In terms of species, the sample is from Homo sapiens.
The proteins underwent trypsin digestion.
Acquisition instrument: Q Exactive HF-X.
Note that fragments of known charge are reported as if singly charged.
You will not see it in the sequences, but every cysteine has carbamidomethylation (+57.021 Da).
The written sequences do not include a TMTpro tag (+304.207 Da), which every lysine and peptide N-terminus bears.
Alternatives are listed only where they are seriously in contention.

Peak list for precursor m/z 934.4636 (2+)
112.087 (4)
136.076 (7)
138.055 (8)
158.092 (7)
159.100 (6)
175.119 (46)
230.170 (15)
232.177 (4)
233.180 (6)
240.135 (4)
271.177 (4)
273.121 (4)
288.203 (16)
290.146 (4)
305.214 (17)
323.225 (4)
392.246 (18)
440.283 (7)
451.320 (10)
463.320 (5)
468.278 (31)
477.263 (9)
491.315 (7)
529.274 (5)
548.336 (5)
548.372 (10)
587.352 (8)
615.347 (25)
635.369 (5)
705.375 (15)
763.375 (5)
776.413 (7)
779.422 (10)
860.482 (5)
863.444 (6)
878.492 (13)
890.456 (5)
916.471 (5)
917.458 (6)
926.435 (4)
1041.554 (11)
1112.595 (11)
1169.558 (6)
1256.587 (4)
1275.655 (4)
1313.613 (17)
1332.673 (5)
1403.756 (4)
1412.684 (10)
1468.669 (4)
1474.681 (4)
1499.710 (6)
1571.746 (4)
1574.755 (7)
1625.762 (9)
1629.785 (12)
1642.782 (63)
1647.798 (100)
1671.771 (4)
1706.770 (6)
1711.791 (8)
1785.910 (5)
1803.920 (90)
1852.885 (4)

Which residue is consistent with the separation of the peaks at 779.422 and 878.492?
For a gap of 99.070, the match is valine (V), with residue mass 99.068.

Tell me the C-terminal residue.
Residue: arginine (R).

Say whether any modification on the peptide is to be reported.
Yes. To be listed: oxidation on M13.

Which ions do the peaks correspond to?
112.087 -> imm. R-NH3, 136.076 -> imm. Y, 158.092 -> y1-NH3+, 175.119 -> y1+, 273.121 -> y2-NH3+, 290.146 -> y2+, 305.214 -> whole tag, 392.246 -> b1+, 463.320 -> a2+, 491.315 -> b2+, 529.274 -> y5-CH4SO+, 548.336 -> b3+, 635.369 -> b4+, 763.375 -> y7-CH4SO+, 779.422 -> b6+, 860.482 -> b7-H2O+, 878.492 -> b7+, 926.435 -> y8-CH4SO+, 1041.554 -> b8+, 1112.595 -> b9+, 1169.558 -> y11-CH4SO+, 1256.587 -> y12-CH4SO+, 1275.655 -> b10+, 1313.613 -> y13-CH4SO+, 1332.673 -> b11+, 1412.684 -> y14-CH4SO+

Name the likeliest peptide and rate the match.
- SVGSGSVYAYGVM[+15.9949]DR | 0.99

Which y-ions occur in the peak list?
y1 and y2.

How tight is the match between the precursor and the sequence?
Calculated m/z: 934.4626; error: +1.1 ppm.

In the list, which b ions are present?
b1, b2, b3, b4, b6, b7, b8, b9, b10 and b11.